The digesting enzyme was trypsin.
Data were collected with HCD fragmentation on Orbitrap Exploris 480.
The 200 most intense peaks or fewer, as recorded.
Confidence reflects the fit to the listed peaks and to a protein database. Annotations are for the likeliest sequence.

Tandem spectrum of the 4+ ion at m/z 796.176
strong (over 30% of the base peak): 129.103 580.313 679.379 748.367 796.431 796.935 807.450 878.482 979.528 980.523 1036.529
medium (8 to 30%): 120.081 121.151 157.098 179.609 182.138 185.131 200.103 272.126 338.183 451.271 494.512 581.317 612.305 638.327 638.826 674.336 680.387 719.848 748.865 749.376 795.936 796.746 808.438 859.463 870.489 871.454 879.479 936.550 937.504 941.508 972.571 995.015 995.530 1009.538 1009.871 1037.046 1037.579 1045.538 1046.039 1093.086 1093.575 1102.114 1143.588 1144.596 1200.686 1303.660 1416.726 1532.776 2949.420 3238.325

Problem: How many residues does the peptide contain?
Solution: The peptide has 29 residues.

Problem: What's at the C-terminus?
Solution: That is arginine (R).

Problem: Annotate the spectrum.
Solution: 338.18 = y(2) +YR | 451.27 = y(3) +I | 580.31 = y(4) +E | 679.38 = y(5) +V | 807.45 = y(6) +Q | 878.48 = y(7) +A | 979.53 = y(8) +T | 157.10 = b(2) +GV | 272.13 = b(3) +D | 1303.66 = b(13) | 1416.73 = b(14) +L | 937.50 = b(18) 2+ | 995.02 = b(19) 2+ +D | 1045.54 = b(20) 2+ +T | 1036.53 = b(20)-H2O 2+ | 1037.05 = b(20)-NH3 2+ | 1093.09 = b(21)-H2O 2+ | 1143.59 = b(22)-H2O 2+ | 129.10 = a(2) | 185.13 = int. LA | 200.10 = int. AQ | 581.32 = y(4) isotope | 680.39 = y(5) isotope | 879.48 = y(7) isotope | 980.52 = y(8) isotope | 1046.04 = b(20) 2+ isotope

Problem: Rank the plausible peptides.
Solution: GVDTSSSIRDTLALDKTIDTITAQVEIYR, probability 99%

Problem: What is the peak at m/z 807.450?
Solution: m/z 807.450 represents y(6), namely the last 6 residues (QVEIYR), charge 1+.

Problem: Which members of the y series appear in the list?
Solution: y2, y3, y4, y5, y6, y7 and y8.

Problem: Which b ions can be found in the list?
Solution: b2, b3, b13, b14, b18, b19 and b20.

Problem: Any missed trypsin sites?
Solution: Missed after R9 and K16; count 2.